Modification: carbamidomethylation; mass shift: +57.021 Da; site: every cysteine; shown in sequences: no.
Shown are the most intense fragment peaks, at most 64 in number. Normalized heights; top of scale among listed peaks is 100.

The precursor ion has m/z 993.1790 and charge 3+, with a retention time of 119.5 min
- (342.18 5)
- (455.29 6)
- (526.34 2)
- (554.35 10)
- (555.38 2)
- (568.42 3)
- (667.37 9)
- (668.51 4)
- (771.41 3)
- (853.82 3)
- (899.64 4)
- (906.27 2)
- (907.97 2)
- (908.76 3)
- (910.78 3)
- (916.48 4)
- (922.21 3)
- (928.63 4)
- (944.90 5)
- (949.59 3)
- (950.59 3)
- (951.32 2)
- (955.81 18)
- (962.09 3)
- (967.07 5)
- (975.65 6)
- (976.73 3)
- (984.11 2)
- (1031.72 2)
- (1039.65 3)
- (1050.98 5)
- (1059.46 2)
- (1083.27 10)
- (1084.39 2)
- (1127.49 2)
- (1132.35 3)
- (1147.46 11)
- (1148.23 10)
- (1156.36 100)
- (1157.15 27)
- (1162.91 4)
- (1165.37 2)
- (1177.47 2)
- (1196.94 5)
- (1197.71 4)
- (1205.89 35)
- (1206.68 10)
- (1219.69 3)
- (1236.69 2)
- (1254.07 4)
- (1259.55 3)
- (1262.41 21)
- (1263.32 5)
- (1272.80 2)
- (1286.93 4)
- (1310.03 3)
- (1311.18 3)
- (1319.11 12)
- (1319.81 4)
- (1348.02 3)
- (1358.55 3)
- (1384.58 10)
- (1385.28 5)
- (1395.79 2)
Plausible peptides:
1) IPMLLVPLGLDQSRGDQIDNANHFADK [90%]
Modifications: none; Molecular formula: C130H209N37O41S; Precursor error: +0.8 ppm; Intensity explained: 53%; Bond coverage: 7 of 26; Protein match: UDP-N-acetylglucosamine--N-acetylmuramyl-(pentapeptide) pyrophosphoryl-undecaprenol N-acetylglucosamine transferase (murG, A6QGX0); Residues: 274-300; Protein's organism: Staphylococcus aureus; Measured neutral mass: 2976.515 Da
Fragment annotation: {"y19++": 1050.98, "y21++": 1156.36, "y22++": 1205.89, "y23++": 1262.41, "y24++": 1319.11, "y25++": 1384.58, "y26+++": 955.81, "b3+": 342.18, "b4+": 455.29, "b5+": 568.42, "b6+": 667.37, "y10-NH3+": 1127.49, "y21-H2O++ or y21-NH3++": 1147.46, "b6+ 13C": 668.51}

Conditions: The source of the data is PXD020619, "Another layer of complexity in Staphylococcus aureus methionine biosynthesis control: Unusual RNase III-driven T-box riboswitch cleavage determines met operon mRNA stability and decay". Material from Staphylococcus aureus subsp. aureus str. Newman was analysed. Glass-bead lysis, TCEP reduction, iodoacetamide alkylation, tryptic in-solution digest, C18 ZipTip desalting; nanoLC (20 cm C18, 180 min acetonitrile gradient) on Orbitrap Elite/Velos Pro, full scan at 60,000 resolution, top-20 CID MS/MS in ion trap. The sample: strain: Newman; material: cells; medium: chemically defined medium without methionine; treatment: methionine addition after methionine deprivation; dose: 10 mM methionine; time: 240 min after methionine addition; method: Orbitrap Elite, label-free. Proteolytic enzyme: trypsin. MS2 fragmentation method: CID. MS2 resolution: low (0.5 m/z tolerance).